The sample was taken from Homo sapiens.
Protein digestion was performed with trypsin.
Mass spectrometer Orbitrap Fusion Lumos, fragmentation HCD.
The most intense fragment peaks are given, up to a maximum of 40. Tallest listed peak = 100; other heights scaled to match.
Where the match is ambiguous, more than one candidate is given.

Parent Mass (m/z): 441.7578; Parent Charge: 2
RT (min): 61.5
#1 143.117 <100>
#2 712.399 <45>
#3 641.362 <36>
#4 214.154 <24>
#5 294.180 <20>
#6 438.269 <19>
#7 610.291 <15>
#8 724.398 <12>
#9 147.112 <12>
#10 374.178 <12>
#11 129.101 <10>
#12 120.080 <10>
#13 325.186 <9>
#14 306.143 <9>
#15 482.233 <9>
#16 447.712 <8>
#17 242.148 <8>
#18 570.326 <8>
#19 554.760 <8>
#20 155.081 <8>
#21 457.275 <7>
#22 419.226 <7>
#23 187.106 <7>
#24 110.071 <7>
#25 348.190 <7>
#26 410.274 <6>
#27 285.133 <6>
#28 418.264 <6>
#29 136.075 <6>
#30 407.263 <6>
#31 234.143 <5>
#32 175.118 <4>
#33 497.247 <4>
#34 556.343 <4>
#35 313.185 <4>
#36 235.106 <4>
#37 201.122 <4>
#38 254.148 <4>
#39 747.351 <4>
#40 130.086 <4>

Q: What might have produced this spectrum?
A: [Carbamidomethyl]-IAAYLFK [highly likely, 85%]

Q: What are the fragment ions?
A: 147.112 y1 | 294.180 y2 | 407.263 y3 | 570.326 y4 | 641.362 y5 | 712.399 y6 | 242.148 b2 | 313.185 b3 | 129.101 y1-H2O | 130.086 y1-NH3 | 348.190 y6-NH3^2 | 143.117 a1 | 214.154 a2 | 235.106 internal AY | 306.143 internal AAY | 419.226 internal AAYL | 120.080 imm(F) | 136.075 imm(Y)